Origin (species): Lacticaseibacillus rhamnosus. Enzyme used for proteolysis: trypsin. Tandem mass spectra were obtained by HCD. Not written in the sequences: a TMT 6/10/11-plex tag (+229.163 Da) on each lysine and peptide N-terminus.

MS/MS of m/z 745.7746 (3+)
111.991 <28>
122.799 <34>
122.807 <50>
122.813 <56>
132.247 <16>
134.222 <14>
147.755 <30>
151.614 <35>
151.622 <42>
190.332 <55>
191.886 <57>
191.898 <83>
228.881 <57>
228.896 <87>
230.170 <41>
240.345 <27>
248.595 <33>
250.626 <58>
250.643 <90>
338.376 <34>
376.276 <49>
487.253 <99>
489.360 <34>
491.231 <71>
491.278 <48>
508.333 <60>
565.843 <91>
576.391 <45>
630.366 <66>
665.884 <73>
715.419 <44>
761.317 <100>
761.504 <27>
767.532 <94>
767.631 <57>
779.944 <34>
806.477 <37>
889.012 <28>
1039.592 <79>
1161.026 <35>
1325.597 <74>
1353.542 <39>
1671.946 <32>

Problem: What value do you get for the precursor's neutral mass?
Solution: 2234.302 Da, i.e. (m/z − 1.00728) × 3.

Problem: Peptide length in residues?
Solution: Length: 14 residues.

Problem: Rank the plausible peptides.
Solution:
#1 DKSILDEAVETSLK | secure, 99%

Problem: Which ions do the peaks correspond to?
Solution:
376.28	y1
489.36	y2
576.39	y3
806.48	y5
508.33	b5++
565.84	b6++
630.37	b7++
665.88	b8++
715.42	b9++
779.94	b10++
230.17	intact tag

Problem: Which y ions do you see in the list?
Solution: y1, y2, y3 and y5.

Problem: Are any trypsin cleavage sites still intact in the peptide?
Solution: 1; cleavage was missed after K2.